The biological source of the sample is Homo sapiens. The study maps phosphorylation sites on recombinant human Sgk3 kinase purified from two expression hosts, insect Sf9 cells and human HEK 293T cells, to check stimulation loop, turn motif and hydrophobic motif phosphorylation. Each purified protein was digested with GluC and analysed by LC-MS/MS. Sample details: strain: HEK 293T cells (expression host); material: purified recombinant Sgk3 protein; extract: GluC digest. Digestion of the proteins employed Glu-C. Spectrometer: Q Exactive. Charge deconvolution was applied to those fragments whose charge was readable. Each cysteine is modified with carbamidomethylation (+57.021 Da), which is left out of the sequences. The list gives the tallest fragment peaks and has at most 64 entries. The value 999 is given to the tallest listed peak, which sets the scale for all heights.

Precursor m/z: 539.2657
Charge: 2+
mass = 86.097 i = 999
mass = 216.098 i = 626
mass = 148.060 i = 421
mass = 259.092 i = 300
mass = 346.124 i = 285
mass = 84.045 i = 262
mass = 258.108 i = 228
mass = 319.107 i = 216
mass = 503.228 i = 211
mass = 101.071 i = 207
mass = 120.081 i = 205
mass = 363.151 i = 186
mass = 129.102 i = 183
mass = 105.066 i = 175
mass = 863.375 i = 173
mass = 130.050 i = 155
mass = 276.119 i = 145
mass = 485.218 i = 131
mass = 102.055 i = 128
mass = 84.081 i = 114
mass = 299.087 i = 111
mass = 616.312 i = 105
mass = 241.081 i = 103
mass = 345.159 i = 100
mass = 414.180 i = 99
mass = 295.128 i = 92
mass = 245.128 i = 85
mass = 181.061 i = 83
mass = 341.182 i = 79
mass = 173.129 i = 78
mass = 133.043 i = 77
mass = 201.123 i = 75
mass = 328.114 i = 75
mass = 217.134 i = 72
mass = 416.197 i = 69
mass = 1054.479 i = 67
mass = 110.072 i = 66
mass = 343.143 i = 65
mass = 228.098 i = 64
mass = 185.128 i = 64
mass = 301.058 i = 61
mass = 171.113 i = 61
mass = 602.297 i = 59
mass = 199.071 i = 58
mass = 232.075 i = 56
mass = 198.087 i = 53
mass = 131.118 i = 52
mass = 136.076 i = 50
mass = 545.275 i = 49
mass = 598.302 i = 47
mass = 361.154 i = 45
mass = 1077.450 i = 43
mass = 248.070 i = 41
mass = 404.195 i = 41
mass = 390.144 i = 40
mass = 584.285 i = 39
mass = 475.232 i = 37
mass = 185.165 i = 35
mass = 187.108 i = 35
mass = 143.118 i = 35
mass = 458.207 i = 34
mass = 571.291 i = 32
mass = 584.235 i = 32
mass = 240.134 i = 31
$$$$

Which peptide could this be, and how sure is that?
ISCALAVSQE
Match confidence: firm, 99%

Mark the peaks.
84.045 is imm E-18 | 86.097 is imm L/I | 101.071 is imm Q | 102.055 is imm E | 130.050 is y1-18 | 133.043 is imm C(cam) | 143.118 is int(AV-28) | 148.060 is y1 | 171.113 is int(AV) | 173.129 is a2 | 185.128 is int(AL) | 187.108 is int(VS) | 198.087 is int(SQ-18) | 201.123 is b2 | 216.098 is int(SQ) | 232.075 is int(CA) | 248.070 is int(SC) | 258.108 is y2-18 | 259.092 is y2-17 | 276.119 is y2 | 319.107 is int(SCA) | 343.143 is b3-18 | 345.159 is int(CAL) | 346.124 is y3-17 | 361.154 is b3 | 363.151 is y3 | 414.180 is b4-18 | 416.197 is int(CALA) | 545.275 is b5 | 598.302 is b6-18 | 616.312 is b6

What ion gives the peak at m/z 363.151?
The peak at m/z 363.151 comes from y3, that is, the last 3 residues (SQE), charge 1+.